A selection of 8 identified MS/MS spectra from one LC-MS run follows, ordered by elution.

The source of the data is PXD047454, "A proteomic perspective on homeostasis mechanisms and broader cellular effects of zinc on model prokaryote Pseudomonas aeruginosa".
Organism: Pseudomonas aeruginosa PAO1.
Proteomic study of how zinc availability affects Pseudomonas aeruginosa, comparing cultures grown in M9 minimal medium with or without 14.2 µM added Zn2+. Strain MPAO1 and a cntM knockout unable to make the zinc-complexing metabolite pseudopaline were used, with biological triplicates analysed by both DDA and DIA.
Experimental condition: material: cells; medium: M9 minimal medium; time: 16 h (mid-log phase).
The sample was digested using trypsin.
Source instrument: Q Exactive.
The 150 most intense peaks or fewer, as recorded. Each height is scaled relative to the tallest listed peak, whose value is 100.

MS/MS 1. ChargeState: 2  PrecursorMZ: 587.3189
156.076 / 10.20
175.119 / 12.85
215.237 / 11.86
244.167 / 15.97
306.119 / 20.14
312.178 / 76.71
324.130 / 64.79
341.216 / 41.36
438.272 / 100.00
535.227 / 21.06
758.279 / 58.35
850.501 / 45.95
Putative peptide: ADHPLTTPPPK (confidence 0.90)
Mods: none | Calculated mass: 1172.6190 Da | Share of listed intensity explained: 76%
Peak identities: 244.167 is y2, 341.216 is y3, 438.272 is y4, 850.501 is y8, 324.130 is b3, 312.178 is y6-NH3++, 306.119 is b3-H2O

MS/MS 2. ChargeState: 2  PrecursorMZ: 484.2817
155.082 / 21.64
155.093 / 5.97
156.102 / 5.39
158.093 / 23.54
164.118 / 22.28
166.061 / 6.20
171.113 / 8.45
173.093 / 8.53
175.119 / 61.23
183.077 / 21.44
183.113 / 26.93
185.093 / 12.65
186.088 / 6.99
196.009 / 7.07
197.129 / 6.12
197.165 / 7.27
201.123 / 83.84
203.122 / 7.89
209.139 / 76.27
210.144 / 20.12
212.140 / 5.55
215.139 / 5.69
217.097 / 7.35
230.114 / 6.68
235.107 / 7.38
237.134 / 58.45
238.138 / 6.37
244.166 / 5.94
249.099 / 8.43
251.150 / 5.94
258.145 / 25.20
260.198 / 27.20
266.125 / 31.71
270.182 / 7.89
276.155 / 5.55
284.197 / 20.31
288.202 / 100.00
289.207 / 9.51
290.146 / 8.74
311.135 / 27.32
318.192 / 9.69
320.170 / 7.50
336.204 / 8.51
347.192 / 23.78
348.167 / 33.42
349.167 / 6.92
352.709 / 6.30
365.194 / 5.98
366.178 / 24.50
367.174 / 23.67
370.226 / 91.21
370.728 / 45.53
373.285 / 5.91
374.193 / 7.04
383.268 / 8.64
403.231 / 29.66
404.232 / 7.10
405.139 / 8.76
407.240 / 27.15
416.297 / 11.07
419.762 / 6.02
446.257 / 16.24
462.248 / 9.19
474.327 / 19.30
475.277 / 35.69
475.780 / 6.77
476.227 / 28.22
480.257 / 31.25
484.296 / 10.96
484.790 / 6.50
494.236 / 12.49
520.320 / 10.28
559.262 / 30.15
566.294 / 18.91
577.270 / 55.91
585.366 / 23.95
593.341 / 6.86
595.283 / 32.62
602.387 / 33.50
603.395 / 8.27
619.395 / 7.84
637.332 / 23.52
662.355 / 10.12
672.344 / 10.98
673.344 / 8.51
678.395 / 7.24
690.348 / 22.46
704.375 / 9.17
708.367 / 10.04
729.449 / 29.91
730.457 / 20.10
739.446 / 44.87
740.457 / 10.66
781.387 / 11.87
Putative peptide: EVHQTLLK (confidence 0.99)
Mods: none | Calculated mass: 966.5498 Da | Share of listed intensity explained: 39%
Peak identities: 260.198 is y2, 373.285 is y3, 474.327 is y4, 602.387 is y5, 739.446 is y6, 370.226 is y6++, 419.762 is y7++, 366.178 is b3, 494.236 is b4, 595.283 is b5, 708.367 is b6, 585.366 is y5-NH3, 348.167 is b3-H2O, 476.227 is b4-H2O, 577.270 is b5-H2O, 690.348 is b6-H2O, 201.123 is a2, 475.277 is precursor-H2O++, 365.194 is int VHQ, 367.174 is int HQT, 480.257 is int HQTL, 349.167 is b3-H2O 13C, 370.728 is y6++ 13C, 475.780 is precursor-H2O++ 13C, 603.395 is y5 13C
Probable co-eluting peptide: HVVAIVAEK, charge 2, m/z 483.29; its peaks: 237.134 is b2, 276.155 is y2, 336.204 is b3, 347.192 is y3, 407.240 is b4, 520.320 is b5, 619.395 is b6, 729.449 is y7

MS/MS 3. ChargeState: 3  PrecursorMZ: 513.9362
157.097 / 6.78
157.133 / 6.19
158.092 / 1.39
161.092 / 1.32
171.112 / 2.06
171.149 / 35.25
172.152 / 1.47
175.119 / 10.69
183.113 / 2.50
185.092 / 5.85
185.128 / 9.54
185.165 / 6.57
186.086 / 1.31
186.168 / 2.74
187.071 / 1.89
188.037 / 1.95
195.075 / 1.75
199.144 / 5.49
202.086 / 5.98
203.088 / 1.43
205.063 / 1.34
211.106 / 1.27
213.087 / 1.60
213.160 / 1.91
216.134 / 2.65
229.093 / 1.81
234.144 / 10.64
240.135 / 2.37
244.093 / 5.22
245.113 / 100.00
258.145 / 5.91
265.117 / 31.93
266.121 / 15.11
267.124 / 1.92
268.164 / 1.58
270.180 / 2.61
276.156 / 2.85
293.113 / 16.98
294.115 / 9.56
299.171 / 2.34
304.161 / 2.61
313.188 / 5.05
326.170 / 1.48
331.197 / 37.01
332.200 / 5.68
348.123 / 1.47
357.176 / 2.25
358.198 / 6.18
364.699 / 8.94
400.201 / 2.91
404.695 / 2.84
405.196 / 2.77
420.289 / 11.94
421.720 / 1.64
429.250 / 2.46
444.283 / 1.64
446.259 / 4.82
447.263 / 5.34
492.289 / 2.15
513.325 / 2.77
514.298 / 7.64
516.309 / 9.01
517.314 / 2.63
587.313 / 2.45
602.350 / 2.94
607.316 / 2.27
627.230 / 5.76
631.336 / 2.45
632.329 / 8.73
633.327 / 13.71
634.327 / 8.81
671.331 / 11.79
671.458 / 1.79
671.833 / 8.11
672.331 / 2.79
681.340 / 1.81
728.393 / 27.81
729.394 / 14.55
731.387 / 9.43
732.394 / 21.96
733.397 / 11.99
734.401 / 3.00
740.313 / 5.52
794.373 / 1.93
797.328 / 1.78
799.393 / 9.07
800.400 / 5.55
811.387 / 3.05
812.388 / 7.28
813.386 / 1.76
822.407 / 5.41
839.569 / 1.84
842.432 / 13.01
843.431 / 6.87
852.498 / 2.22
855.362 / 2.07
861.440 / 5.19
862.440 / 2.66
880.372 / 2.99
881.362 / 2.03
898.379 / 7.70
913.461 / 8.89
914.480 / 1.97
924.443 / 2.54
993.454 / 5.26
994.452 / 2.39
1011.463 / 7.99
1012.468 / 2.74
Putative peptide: VVGGNC[Carbamidomethyl]THLGTIPSK (confidence 0.99)
Mods: carbamidomethylation on C6 | Calculated mass: 1538.7875 Da | Share of listed intensity explained: 19%
Peak identities: 234.144 is y2, 331.197 is y3, 444.283 is y4, 602.350 is y6, 852.498 is y8, 671.331 is y13++, 199.144 is b2, 313.188 is b4, 216.134 is y2-H2O, 157.097 is y3-H2O++, 171.149 is a2, 172.152 is a2 13C, 332.200 is y3 13C, 671.833 is y13++ 13C, 672.331 is y13++ 13C2

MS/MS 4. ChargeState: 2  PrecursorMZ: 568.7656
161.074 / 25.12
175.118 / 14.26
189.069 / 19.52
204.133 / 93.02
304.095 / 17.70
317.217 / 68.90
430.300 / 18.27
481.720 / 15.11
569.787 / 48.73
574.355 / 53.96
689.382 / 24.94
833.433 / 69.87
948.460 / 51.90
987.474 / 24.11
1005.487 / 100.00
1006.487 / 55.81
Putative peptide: MGDGSDGSLLGK (confidence 0.99)
Mods: none | Calculated mass: 1135.5179 Da | Share of listed intensity explained: 89%
Peak identities: 204.133 is y2, 317.217 is y3, 430.300 is y4, 574.355 is y6, 689.382 is y7, 833.433 is y9, 948.460 is y10, 1005.487 is y11, 189.069 is b2, 304.095 is b3, 987.474 is y11-H2O, 161.074 is a2, 1006.487 is y11 13C

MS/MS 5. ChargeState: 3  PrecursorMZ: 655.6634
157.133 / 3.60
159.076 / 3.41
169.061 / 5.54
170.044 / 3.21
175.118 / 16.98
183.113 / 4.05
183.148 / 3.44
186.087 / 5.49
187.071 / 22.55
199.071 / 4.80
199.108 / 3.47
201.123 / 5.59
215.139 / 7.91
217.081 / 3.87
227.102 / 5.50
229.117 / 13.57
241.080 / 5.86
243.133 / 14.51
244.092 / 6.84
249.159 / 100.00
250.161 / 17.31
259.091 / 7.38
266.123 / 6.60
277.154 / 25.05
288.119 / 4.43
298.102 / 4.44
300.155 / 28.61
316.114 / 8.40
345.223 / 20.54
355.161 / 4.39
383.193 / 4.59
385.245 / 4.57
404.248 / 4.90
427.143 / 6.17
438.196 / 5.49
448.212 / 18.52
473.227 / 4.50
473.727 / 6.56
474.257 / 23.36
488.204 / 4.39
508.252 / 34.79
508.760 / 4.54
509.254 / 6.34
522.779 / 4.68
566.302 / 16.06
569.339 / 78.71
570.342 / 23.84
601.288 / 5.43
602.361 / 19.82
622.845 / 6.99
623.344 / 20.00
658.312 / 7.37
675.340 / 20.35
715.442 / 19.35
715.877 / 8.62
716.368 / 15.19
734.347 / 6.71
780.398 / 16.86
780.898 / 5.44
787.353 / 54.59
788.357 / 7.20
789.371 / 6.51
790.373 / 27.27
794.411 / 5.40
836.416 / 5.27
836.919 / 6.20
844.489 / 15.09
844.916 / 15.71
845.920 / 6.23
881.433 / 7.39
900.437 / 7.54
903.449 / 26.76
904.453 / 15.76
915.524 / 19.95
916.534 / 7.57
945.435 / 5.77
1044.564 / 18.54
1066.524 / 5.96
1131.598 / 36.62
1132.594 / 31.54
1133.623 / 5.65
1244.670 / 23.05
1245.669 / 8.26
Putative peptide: YLEEGELSEAEIKEGLR (confidence 0.99)
Mods: none | Calculated mass: 1963.9739 Da | Share of listed intensity explained: 43%
Peak identities: 175.118 is y1, 345.223 is y3, 602.361 is y5, 715.442 is y6, 844.489 is y7, 915.524 is y8, 1044.564 is y9, 1131.598 is y10, 566.302 is y10++, 1244.670 is y11, 622.845 is y11++, 715.877 is y13++, 780.398 is y14++, 844.916 is y15++, 277.154 is b2, 249.159 is a2, 288.119 is int SEA, 298.102 is int EEG-H2O, 300.155 is int GEL, 316.114 is int EEG, 250.161 is a2 13C, 780.898 is y14++ 13C, 916.534 is y8 13C, 1132.594 is y10 13C, 1245.669 is y11 13C

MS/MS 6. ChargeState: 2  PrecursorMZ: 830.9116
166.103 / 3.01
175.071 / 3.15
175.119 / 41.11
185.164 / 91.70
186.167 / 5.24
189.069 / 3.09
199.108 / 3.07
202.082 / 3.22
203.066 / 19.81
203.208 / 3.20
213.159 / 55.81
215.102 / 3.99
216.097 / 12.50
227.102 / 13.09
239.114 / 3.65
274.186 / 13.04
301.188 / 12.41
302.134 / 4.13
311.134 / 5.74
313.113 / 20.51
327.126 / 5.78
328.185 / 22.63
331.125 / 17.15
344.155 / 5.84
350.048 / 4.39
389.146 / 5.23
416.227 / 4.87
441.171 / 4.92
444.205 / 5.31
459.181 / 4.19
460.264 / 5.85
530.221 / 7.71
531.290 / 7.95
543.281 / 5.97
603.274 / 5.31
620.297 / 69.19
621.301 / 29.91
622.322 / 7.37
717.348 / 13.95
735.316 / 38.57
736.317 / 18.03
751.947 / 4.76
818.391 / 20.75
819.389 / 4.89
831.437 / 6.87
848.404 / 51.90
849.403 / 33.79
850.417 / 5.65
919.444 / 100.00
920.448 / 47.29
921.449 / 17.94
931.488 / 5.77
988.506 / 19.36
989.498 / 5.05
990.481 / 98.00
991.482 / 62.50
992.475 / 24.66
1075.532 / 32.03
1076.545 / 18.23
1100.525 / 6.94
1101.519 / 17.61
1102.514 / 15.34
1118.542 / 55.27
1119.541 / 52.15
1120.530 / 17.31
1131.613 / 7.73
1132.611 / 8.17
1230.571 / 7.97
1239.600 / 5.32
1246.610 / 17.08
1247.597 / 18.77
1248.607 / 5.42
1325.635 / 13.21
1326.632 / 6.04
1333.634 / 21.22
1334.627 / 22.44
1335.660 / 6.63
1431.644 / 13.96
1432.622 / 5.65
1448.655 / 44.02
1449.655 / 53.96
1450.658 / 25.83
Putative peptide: LVDSQQAALDC[Carbamidomethyl]WVR (confidence 0.99)
Mods: carbamidomethylation on C11 | Calculated mass: 1659.8039 Da | Share of listed intensity explained: 78%
Peak identities: 175.119 is y1, 274.186 is y2, 460.264 is y3, 620.297 is y4, 735.316 is y5, 848.404 is y6, 919.444 is y7, 990.481 is y8, 1118.542 is y9, 1246.610 is y10, 1333.634 is y11, 1448.655 is y12, 213.159 is b2, 328.185 is b3, 543.281 is b5, 603.274 is y4-NH3, 1100.525 is y9-H2O, 1101.519 is y9-NH3, 1431.644 is y12-NH3, 185.164 is a2, 175.071 is int DS-CO, 203.066 is int DS, 215.102 is int VD, 216.097 is int SQ, 302.134 is int VDS, 313.113 is int DSQ-H2O, 331.125 is int DSQ, 344.155 is int SQQ, 389.146 is int LDC[Carbamidomethyl], 459.181 is int DSQQ, 186.167 is a2 13C, 621.301 is y4 13C, 736.317 is y5 13C, 849.403 is y6 13C, 920.448 is y7 13C, 921.449 is y7 13C2, 991.482 is y8 13C, 1102.514 is y9-NH3 13C, 1119.541 is y9 13C, 1334.627 is y11 13C, 1449.655 is y12 13C, 1450.658 is y12 13C2
Probable co-eluting peptide: GMFSYSGLTADQVER, charge 2, m/z 830.88; its peaks: 189.069 is b2, 531.290 is y4, 717.348 is y6, 931.488 is y8, 988.506 is y9, 1075.532 is y10, 1325.635 is y12

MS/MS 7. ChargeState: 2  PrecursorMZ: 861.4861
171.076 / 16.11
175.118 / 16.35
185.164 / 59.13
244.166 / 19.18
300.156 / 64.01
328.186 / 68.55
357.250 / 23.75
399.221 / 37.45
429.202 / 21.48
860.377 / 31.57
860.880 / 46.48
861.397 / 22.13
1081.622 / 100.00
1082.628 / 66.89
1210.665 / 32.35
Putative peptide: VIDALEPTANEIVLPK (confidence 0.90)
Mods: none | Calculated mass: 1720.9611 Da | Share of listed intensity explained: 75%
Peak identities: 244.166 is y2, 357.250 is y3, 1081.622 is y10, 1210.665 is y11, 328.186 is b3, 399.221 is b4, 185.164 is a2, 300.156 is int IDA, 1082.628 is y10 13C

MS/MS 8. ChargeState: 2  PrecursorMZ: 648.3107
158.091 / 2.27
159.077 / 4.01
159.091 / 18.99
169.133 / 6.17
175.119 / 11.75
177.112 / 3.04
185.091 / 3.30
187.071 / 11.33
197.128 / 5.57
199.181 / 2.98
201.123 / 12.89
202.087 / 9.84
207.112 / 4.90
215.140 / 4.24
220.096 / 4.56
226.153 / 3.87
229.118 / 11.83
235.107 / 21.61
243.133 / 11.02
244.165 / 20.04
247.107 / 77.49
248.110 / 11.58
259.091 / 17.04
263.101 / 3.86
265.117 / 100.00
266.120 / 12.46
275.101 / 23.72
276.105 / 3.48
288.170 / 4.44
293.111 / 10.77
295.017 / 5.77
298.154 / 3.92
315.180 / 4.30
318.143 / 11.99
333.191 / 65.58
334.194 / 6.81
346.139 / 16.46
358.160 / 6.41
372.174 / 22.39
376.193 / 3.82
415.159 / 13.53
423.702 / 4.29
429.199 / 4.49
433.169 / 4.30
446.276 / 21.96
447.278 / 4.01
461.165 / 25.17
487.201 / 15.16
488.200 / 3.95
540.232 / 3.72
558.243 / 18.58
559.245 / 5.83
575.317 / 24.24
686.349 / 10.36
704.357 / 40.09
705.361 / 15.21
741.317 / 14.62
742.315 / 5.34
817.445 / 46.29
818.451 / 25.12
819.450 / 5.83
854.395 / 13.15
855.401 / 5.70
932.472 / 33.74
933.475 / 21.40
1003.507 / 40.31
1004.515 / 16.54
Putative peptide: EYADLEEIWK (confidence 0.99)
Mods: none | Calculated mass: 1294.6081 Da | Share of listed intensity explained: 72%
Peak identities: 333.191 is y2, 446.276 is y3, 575.317 is y4, 704.357 is y5, 817.445 is y6, 932.472 is y7, 1003.507 is y8, 293.111 is b2, 315.180 is y2-H2O, 686.349 is y5-H2O, 275.101 is b2-H2O, 346.139 is b3-H2O, 461.165 is b4-H2O, 265.117 is a2, 159.077 is int AD-CO, 187.071 is int AD, 201.123 is int DL-CO, 207.112 is int YA-CO, 215.140 is int LE-CO, 229.118 is int DL, 235.107 is int YA, 243.133 is int LE, 259.091 is int EE, 358.160 is int DLE, 372.174 is int LEE, 429.199 is int ADLE, 487.201 is int DLEE, 159.091 is W immonium, 266.120 is a2 13C, 276.105 is b2-H2O 13C, 334.194 is y2 13C, 447.278 is y3 13C, 488.200 is int DLEE 13C, 705.361 is y5 13C, 818.451 is y6 13C, 819.450 is y6 13C2, 933.475 is y7 13C, 1004.515 is y8 13C